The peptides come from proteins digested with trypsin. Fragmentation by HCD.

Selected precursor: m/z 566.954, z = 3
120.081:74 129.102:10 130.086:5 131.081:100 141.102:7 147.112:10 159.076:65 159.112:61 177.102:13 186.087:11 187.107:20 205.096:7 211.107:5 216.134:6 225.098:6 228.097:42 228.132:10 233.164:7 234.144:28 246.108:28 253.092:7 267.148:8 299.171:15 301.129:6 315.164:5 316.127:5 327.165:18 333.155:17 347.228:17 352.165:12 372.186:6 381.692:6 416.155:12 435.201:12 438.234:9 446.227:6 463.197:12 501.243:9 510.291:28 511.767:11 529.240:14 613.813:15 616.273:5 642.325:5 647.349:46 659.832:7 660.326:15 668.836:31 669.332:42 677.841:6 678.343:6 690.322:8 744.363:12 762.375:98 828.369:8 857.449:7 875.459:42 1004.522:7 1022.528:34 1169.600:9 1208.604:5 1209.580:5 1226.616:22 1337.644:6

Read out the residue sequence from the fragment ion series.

For precursor m/z 566.954 and charge 3+: neutral mass 1697.840 Da.

The y-ion series, read from the C-terminus, with a start of 19.018 (water plus a proton):
y1 147.112: +128.094 = K
y2 234.144: +87.032 = S
y3 347.228: +113.084 = L/I
y4 510.291: +163.063 = Y
y5 647.349: +137.058 = H
y6 762.375: +115.026 = tentatively D
y7 875.459: +113.084 = L/I
y8 1022.528: +147.069 = F
y9 1169.600: +147.072 = F
y10 1226.616: +57.016 = G
Going from the last y ion to the whole peptide (MH+): 472.23 = a gap, not read here

The b series is read from the N-terminus and starts from a proton (1.007):
b2 159.076: +158.069 = a gap that fits A + S, or G + T (order open)
b3 246.108: +87.032 = S

b 246.108 plus y 1226.616 differs from the neutral mass plus two protons by 227.13 = a gap that fits A + R, or L/I + N, or Q + V (order open)

What the steps support is [gap 158.069]S[gap 227.13]GFFL[gap 115.026]HYLSK; they leave the rest open. Any L could be I.

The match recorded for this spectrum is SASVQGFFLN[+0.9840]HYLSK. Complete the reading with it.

158.069 = SA (calculated 158.069)
227.13 = VQ (calculated 227.127)
115.026 = N[+0.9840] (calculated 115.027)
The whole peptide comes to 1697.841 Da, against 1697.840 measured.

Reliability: 99%
Annotation: 147.112 is y1, 234.144 is y2, 347.228 is y3, 510.291 is y4, 647.349 is y5, 762.375 is y6, 381.692 is y6^2+, 875.459 is y7, 438.234 is y7^2+, 1022.528 is y8, 511.767 is y8^2+, 1169.600 is y9, 1226.616 is y10, 613.813 is y10^2+, 677.841 is y11^2+, 159.076 is b2, 246.108 is b3, 129.102 is y1-H2O, 130.086 is y1-NH3, 216.134 is y2-H2O, 744.363 is y6-H2O, 857.449 is y7-H2O, 1004.522 is y8-H2O, 1208.604 is y10-H2O, 1209.580 is y10-NH3, 1337.644 is y11-NH3, 668.836 is y11-H2O^2+, 669.332 is y11-NH3^2+, 228.097 is b3-H2O, 327.165 is b4-H2O, 131.081 is a2, 159.112 is internal SV-CO, 177.102 is internal GF-CO, 186.087 is internal QG, 187.107 is internal SV, 205.096 is internal GF, 225.098 is internal N[+0.9840]H-CO, 228.132 is internal VQ, 253.092 is internal N[+0.9840]H, 301.129 is internal HY, 315.164 is internal SVQ, 333.155 is internal QGF, 352.165 is internal GFF, 372.186 is internal SVQG, 416.155 is internal N[+0.9840]HY, 501.243 is internal HYLS, 529.240 is internal LN[+0.9840]HY, 120.081 is imm F, 678.343 is y11^2+ 13C